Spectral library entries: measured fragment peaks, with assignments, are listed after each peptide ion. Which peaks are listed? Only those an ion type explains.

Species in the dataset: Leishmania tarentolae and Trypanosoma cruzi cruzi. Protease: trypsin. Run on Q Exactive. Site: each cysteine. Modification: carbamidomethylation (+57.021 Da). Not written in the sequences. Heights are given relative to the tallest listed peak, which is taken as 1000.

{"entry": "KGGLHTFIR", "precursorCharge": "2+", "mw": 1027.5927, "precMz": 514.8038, "mass_to_charge": [84.081, 110.071, 900.505, 673.375, 175.119, 506.295, 536.318, 86.097, 450.753, 505.794, 843.474, 337.192, 328.232, 422.240, 226.119, 120.081, 356.223, 435.270], "rel": [1000, 468, 462, 375, 340, 315, 311, 216, 185, 146, 144, 97, 76, 74, 73, 63, 61, 60], "ion": ["immonium K-NH3", "immonium H", "y8", "y5", "y1", "precursor-NH3^2", "y4", "immonium L/I", "y8^2", "precursor-H2O^2", "y7", "y5^2", "a4", "y7^2", "b3-NH3", "immonium F", "b4", "y3"]}
Confidence in the match: 99%

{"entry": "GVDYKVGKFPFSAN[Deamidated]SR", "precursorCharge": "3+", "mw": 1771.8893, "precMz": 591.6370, "mass_to_charge": [129.103, 262.151, 779.368, 535.246, 272.124, 157.097, 136.076, 682.316, 217.134, 377.179, 175.119, 662.351, 186.124, 245.128, 407.193, 292.166, 926.437, 994.540, 448.214, 506.264, 432.262, 518.225, 1111.548, 435.188], "rel": [1000, 710, 230, 217, 166, 162, 145, 129, 124, 70, 67, 64, 59, 59, 57, 55, 51, 48, 43, 43, 39, 38, 30, 26], "ion": ["a2", "y2", "y7", "y5", "b3", "b2", "immonium Y", "y6", "int. FP-CO", "y3", "y1", "b6", "int. GK", "int. FP", "a4", "int. YK", "y8", "b9", "y4", "int. VDYK", "int. VGKF", "y5-NH3", "y10", "b4"]}
Confidence in the match: 99%

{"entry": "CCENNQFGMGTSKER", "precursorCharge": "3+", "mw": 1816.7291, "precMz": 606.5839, "mass_to_charge": [865.417, 677.355, 1012.488, 175.119, 450.109, 133.043, 808.398, 620.332, 321.067, 404.701], "rel": [1000, 742, 353, 234, 178, 175, 161, 134, 132, 128], "ion": ["y8", "y6", "y9", "y1", "b3", "a1", "y7", "y5", "b2", "y7^2"]}
Confidence in the match: 99%

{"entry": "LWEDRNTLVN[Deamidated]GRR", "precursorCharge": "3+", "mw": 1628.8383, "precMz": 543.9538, "mass_to_charge": [194.624, 252.137, 175.119, 485.260, 915.430, 272.175, 1242.612, 243.624, 749.878, 159.091, 300.170, 388.242, 1099.589, 506.261, 503.267, 1028.518, 657.322, 1127.591, 486.237, 592.317, 656.838], "rel": [1000, 990, 885, 671, 463, 390, 357, 319, 315, 299, 272, 268, 265, 264, 260, 249, 242, 233, 233, 196, 175], "ion": ["y3^2", "y4^2", "y1", "y4-H2O", "b7", "a2", "b10", "y4-NH3^2", "y12-H2O^2", "immonium W", "b2", "y3", "a9", "y12^3", "y4", "b8", "y11-NH3^2", "b9", "y4-NH3", "y10-H2O^2", "y11-H2O^2"]}
Confidence in the match: 99%